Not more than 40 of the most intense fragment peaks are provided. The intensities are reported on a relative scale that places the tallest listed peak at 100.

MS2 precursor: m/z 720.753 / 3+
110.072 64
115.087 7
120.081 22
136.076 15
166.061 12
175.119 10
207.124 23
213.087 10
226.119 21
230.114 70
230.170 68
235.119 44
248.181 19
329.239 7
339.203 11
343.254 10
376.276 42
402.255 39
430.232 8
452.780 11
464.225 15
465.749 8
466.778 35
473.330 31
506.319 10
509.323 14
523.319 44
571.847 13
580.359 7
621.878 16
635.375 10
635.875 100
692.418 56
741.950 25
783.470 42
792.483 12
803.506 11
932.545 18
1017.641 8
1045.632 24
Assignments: 230.114 y2, 464.225 y4, 803.506 b3, 402.255 b3^2+, 932.545 b4, 466.778 b4^2+, 1045.632 b5, 523.319 b5^2+, 571.847 b6^2+, 635.875 b7^2+, 692.418 b8^2+, 741.950 b9^2+, 213.087 y2-17, 783.470 b10-18^2+, 1017.641 a5, 207.124 PH-28 internal, 226.119 PQ internal, 235.119 PH internal, 339.203 LPQ internal, 110.072 imm(H), 230.170 tag ion
Sequences that fit:
1. [+229.1629]-K[+229.1629]TDELPQLVTLPHPN [99%]
Bond coverage: 9 of 14
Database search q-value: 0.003
Source protein: Fibronectin (FN1, P02751)
Residues: 2081-2095
Measured neutral mass: 2159.237 Da
Specificity: one end was not made by the enzyme
Order taken from the database: K1-D3, T10-L11, P12-H13, P14-N15

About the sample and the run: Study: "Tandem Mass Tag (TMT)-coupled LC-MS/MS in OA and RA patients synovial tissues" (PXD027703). Species sampled: Homo sapiens. Sample details: run type: fraction series; material: synovial tissue; mixed groups: rheumatoid arthritis pools and osteoarthritis pools; extract: high pH reversed-phase peptide fraction. Protease for the digest: trypsin. Which instrument and fragmentation? Q Exactive and HCD.